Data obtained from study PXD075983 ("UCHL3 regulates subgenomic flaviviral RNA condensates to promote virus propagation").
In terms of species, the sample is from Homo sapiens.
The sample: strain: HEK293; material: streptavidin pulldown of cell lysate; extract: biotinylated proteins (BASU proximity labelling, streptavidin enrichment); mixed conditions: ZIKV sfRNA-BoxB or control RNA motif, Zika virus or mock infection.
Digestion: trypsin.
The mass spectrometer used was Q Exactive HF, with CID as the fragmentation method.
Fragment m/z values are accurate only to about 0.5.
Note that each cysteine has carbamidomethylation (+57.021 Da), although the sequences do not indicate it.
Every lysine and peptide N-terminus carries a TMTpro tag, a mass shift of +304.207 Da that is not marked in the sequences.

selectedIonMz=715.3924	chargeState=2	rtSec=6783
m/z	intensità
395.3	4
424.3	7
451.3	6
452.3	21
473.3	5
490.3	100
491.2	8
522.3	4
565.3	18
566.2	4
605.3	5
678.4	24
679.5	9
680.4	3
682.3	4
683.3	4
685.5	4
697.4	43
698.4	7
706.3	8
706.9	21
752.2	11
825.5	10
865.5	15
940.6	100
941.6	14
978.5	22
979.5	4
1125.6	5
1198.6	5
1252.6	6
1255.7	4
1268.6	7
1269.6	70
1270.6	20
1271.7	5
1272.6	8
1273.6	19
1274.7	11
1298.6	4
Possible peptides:
  FLLFDSNNR	99%
Elemental formula: C59[13C]7H101N15[15N]2O18
Precursor mass error: +1.1 ppm
Explained intensity: 60%
Bond coverage: 6 of 8
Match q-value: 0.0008
Order not fixed by the main ion series: S6-N8
Peak annotations: 424.3 is a_1, 452.3 is b_1, 473.3 is y_4-NH3, 490.3 is y_4, 491.2 is y_4 isotope, 565.3 is b_2, 566.2 is b_2 isotope, 605.3 is y_5, 678.4 is b_3, 679.5 is b_3 isotope, 706.3 is precursor-H2O 2+, 752.2 is y_6, 825.5 is b_4, 865.5 is y_7, 940.6 is b_5, 941.6 is b_5 isotope, 978.5 is y_8, 979.5 is y_8 isotope, 1255.7 is b_8